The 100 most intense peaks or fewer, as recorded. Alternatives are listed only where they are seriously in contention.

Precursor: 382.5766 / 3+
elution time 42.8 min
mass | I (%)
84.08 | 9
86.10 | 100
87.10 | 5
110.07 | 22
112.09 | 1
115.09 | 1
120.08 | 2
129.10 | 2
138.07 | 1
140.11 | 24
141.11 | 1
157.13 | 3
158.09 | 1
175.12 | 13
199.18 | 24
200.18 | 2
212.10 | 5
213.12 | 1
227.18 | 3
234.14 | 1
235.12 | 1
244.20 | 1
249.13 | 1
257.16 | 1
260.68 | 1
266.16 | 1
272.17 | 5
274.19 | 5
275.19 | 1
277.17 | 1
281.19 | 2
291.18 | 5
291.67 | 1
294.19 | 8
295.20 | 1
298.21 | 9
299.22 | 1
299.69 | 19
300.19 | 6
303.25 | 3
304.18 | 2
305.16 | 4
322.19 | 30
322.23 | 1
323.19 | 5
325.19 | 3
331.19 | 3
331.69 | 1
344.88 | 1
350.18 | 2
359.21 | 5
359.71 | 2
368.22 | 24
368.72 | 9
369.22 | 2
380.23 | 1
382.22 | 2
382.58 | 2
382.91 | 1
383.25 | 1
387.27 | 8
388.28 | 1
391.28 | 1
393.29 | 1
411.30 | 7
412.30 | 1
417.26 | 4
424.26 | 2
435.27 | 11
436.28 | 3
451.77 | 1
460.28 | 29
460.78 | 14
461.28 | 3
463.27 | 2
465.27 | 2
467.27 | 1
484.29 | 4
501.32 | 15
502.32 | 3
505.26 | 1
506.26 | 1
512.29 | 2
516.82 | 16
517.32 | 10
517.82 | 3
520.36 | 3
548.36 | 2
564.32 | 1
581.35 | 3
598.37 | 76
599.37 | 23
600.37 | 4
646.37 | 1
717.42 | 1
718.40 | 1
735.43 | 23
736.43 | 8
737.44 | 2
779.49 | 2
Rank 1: LLK[+56.0262]HPNIVR
Conf.: probable, 90%
Modified residues: propionylation on K3
Formula: C53H92N16O12
Monoisotopic mass: 1144.7081 Da
Share of listed intensity explained: 85%
Bond coverage: 8 of 8
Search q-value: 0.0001
Annotation: imm L/I (86.10) | y5 (598.37) | int. K[+56.0262]H (322.19) | y7²⁺ (460.28) | y6²⁺ (368.22) | a2 (199.18) | y6 (735.43) | y5+i (599.37) | imm H (110.07) | y5²⁺ (299.69) | y8²⁺ (516.82) | y4 (501.32) | y7²⁺+i (460.78) | y1 (175.12) | int. LK[+56.0262]H (435.27) | y8²⁺+i (517.32) | y6²⁺+i (368.72) | int. LK[+56.0262] (298.21) | y6+i (736.43) | int. K[+56.0262]H-CO (294.19) | y3 (387.27) | b3 (411.30) | y5²⁺+i (300.19) | imm L/I+i (87.10) | y5-NH3²⁺ (291.18) | int. K[+56.0262]H+i (323.19) | y2 (274.19) | int. PN (212.10) | y5+2i (600.37) | y4-NH3 (484.29) | y4+i (502.32) | int. LK[+56.0262]H+i (436.28) | b2 (227.18) | a4 (520.36) | y8²⁺+2i (517.82) | y5-NH3 (581.35) | int. PNI (325.19) | y7²⁺+2i (461.28) | a2+i (200.18) | y6²⁺+2i (369.22) | y6+2i (737.44) | b4 (548.36) | p³⁺ (382.58) | int. PNIV (424.26) | y2-NH3 (257.16) | b3+i (412.30) | y1-NH3 (158.09) | p³⁺+2i (383.25) | y3+i (388.28) | y7-NH3²⁺ (451.77) | int. K[+56.0262]H-CO+i (295.20) | int. LK[+56.0262]+i (299.22) | y5-NH3²⁺+i (291.67) | int. HP (235.12) | p³⁺+i (382.91) | y8³⁺ (344.88) | b6²⁺ (380.23) | imm R-NH3 (112.09) | y6-NH3 (718.40) | b3-H2O (393.29)

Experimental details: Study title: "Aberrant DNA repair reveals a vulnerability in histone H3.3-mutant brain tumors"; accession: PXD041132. The sample was prepared from Homo sapiens. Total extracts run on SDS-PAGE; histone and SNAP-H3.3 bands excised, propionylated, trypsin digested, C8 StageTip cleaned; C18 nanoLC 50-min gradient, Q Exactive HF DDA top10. Experimental condition: strain: U2OS; material: cells (histone gel bands from total extract). Digestion enzyme: trypsin. Precursors were fragmented using HCD; instrument: Q Exactive HF.